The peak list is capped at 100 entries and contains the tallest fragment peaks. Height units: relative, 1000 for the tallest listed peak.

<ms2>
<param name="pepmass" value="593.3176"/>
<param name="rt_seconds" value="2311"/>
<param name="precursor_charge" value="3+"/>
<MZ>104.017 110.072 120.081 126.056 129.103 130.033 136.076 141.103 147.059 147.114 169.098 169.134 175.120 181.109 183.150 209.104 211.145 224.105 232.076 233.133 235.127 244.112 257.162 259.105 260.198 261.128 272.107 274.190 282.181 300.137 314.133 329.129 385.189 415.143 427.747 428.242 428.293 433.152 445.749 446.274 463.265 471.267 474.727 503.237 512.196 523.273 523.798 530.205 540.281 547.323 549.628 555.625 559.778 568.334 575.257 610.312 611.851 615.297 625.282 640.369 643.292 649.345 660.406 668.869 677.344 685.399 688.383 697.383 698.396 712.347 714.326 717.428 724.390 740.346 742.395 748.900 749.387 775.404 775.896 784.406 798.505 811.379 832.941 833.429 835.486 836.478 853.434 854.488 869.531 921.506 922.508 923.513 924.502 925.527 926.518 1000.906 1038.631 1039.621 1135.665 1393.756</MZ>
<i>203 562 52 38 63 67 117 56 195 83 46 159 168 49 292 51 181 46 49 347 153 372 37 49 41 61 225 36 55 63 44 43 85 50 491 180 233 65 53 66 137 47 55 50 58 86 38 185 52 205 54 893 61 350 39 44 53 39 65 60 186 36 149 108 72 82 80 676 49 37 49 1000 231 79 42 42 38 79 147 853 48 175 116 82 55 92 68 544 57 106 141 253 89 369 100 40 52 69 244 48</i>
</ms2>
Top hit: LPC(pam)GGGSPLAHGLTTAVR (99%)
PTMs: propionamide on C3 | Precursor error: +0.3 ppm | Bond coverage: 16 of 17 | Neutral mass: 1776.931 Da
Interpreted peaks:
- 110.07: imm. H
- 175.12: y1
- 181.11: int AH-28
- 183.15: a2
- 209.10: int AH
- 211.15: b2
- 232.08: int C(pam)G
- 244.11: int PC(pam)-28
- 257.16: y2-17
- 259.11: int GGGS
- 272.11: int PC(pam)
- 274.19: y2
- 282.18: int PLA
- 329.13: int PC(pam)G
- 385.19: b3
- 427.75: y8^2+
- 446.27: y4
- 463.27: y9^2+
- 523.27: y16^3+
- 530.21: int PC(pam)GGGS
- 547.32: y5
- 555.63: y17^3+
- 559.78: b12^2+
- 568.33: y11^2+
- 611.85: y12^2+
- 615.30: a7
- 625.28: b7-18
- 640.37: y13^2+
- 643.29: b7
- 660.41: y6
- 668.87: y14^2+
- 688.38: y15-18^2+
- 697.38: y15^2+
- 712.35: a8
- 717.43: y7
- 740.35: b8
- 775.40: y16-18^2+
- 775.90: y16-17^2+
- 784.41: y16^2+
- 832.94: y17^2+
- 836.48: y8-18
- 853.43: b9
- 854.49: y8
- 925.53: y9
- 1135.67: y11
- 1393.76: y15

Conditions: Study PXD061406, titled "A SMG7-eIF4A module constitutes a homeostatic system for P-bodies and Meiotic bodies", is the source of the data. The material is from Arabidopsis thaliana. For digestion, trypsin was used. Peptides were fragmented with HCD and the spectra were recorded on LTQ Orbitrap Elite.